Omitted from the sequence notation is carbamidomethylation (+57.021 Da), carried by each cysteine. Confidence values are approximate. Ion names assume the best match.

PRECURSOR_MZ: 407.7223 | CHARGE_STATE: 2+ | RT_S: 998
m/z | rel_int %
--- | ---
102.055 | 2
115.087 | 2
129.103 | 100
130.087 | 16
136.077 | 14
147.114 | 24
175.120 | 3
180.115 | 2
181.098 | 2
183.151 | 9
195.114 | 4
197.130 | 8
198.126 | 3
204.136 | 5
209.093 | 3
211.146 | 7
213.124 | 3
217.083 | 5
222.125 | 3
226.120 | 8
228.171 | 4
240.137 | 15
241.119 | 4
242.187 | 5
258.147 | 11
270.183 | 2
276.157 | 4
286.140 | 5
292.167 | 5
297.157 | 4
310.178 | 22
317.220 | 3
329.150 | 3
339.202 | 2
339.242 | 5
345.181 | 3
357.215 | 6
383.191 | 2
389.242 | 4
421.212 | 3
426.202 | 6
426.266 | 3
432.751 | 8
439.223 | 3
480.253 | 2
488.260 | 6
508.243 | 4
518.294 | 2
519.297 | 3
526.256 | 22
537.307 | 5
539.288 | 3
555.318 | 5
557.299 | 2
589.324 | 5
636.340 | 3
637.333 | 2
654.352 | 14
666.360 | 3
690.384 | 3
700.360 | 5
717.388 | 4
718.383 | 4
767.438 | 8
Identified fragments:
y1	147.11
y2	276.16
y3	389.24
y5	589.32
y6	717.39
b2	226.12
b3	297.16
b4	426.20
b5	539.29
y1-H2O	129.10
y1-NH3	130.09
y2-H2O	258.15
y6-NH3	700.36
b2-NH3	209.09
a2	198.13
internal QAE	329.15
immonium E	102.06
Peptide call: PQAEIEK (prob. 0.99)
Modifications: none
Calculated monoisotopic mass: 813.4232 Da
Matched intensity: 44%
Backbone bonds with an ion: 6 of 6
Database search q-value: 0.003
Observed mass: 813.430 Da
Order taken from the database: none

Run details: The proteins had been digested by trypsin. Data were collected with HCD fragmentation on Orbitrap Fusion Lumos.